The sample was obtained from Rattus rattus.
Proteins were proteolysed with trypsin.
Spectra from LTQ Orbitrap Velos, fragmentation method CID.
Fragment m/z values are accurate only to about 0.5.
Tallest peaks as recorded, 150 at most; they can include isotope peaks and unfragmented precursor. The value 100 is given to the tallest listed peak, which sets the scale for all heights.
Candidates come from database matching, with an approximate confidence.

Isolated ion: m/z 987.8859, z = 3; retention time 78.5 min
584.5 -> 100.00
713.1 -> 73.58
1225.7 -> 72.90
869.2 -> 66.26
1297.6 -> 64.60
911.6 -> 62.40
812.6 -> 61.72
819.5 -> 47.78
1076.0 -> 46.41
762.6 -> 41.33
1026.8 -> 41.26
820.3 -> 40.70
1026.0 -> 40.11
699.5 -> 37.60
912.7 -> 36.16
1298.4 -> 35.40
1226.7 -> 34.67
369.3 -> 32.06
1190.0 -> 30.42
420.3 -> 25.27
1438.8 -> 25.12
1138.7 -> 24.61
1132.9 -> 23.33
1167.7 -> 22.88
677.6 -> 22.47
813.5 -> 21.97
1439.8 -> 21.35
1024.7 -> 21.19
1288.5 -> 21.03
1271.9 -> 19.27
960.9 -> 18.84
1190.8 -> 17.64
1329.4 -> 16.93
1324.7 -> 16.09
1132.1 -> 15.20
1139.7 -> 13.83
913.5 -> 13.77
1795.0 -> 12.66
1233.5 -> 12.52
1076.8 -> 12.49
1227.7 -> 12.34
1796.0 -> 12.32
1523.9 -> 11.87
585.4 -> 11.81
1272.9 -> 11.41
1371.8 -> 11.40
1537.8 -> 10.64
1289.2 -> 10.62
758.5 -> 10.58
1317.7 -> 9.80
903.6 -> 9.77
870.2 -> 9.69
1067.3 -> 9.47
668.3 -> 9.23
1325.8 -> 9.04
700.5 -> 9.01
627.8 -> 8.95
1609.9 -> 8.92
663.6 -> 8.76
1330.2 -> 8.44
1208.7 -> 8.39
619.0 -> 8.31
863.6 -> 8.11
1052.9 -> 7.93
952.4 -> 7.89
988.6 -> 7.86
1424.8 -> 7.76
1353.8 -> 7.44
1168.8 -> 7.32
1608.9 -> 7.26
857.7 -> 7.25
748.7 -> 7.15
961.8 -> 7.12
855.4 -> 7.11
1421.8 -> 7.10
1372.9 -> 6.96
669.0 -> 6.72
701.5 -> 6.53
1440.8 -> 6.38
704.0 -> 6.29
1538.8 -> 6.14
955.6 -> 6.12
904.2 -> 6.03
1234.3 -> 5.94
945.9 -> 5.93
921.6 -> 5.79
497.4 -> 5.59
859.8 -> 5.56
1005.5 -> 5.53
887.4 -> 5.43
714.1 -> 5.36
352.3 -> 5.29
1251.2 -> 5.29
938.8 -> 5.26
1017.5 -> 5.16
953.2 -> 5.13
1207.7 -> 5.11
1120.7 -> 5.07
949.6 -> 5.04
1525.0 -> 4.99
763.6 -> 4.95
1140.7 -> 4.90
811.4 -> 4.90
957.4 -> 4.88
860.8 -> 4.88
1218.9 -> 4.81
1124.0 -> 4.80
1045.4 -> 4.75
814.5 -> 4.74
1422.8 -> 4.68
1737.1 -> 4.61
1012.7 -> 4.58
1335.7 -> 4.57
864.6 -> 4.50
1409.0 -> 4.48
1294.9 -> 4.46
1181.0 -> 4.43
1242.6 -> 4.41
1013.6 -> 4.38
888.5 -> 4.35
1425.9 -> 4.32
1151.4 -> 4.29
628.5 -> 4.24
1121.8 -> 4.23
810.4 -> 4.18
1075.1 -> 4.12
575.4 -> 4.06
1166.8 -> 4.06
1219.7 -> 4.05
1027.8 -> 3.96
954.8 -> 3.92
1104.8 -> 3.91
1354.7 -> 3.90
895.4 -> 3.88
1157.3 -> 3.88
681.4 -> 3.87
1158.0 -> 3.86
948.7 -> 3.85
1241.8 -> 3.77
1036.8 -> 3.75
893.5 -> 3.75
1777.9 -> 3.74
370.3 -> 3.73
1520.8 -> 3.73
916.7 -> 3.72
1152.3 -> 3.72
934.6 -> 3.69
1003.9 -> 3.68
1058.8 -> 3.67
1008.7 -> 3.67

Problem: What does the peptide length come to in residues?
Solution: The peptide has 22 residues.

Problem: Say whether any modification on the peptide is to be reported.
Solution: Yes, it is modified: an iTRAQ 8-plex tag on the N-terminus and an iTRAQ 8-plex tag on K3.

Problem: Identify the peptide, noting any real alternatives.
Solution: {"[iTRAQ8plex]-DSK[iTRAQ8plex]IDSVAVNVSNLVLDSQPPR": "99%"}

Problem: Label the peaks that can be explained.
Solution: 352.3 is y3-17 | 369.3 is y3 | 370.3 is y3 M+1 | 420.3 is b1 | 497.4 is y4 | 584.5 is y5 | 585.4 is y5 M+1 | 677.6 is b7(2+) | 681.4 is y6-18 | 699.5 is y6 | 700.5 is y6 M+1 | 713.1 is b8(2+) | 762.6 is b9(2+) | 812.6 is y7 | 813.5 is y7 M+1 | 819.5 is b10(2+) or y20(3+) | 869.2 is b11(2+) | 903.6 is b12-18(2+) | 911.6 is y8 | 921.6 is b3-18 | 955.6 is y18(2+) | 1024.7 is y9 or a4 | 1026.0 is b14(2+) | 1052.9 is b4 | 1076.0 is b15(2+) | 1120.7 is y10-18 | 1121.8 is y10-18 M+1 | 1132.1 is b16(2+) | 1138.7 is y10 | 1139.7 is y10 M+1 | 1167.7 is b5 | 1168.8 is b5 M+1 | 1190.0 is b17(2+) | 1208.7 is y11-17 | 1225.7 is y11 | 1226.7 is y11 M+1 | 1233.5 is b18(2+) | 1271.9 is y21(2+) | 1288.5 is b19-18(2+) | 1297.6 is b19(2+) | 1324.7 is y12 | 1325.8 is y12 M+1 | 1353.8 is b7 | 1354.7 is b7 M+1 | 1438.8 is y13 | 1439.8 is y13 M+1 | 1523.9 is b9 | 1525.0 is b9 M+1 | 1537.8 is y14 | 1538.8 is y14 M+1 | 1608.9 is y15 | 1737.1 is b11 | 1795.0 is y17 | 1796.0 is y17 M+1

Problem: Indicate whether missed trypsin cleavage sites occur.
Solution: Count: 1. Location: after K3.

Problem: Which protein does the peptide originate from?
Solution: ubiquitinyl hydrolase 1 (Otud6b, A0A1W2Q6D9, Rattus norvegicus), residues 107 to 128; it is shared, with other genes numbering 2.

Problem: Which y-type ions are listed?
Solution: y3, y4, y5, y6, y7, y8, y10, y11, y12, y13, y14, y15, y17, y18 and y21.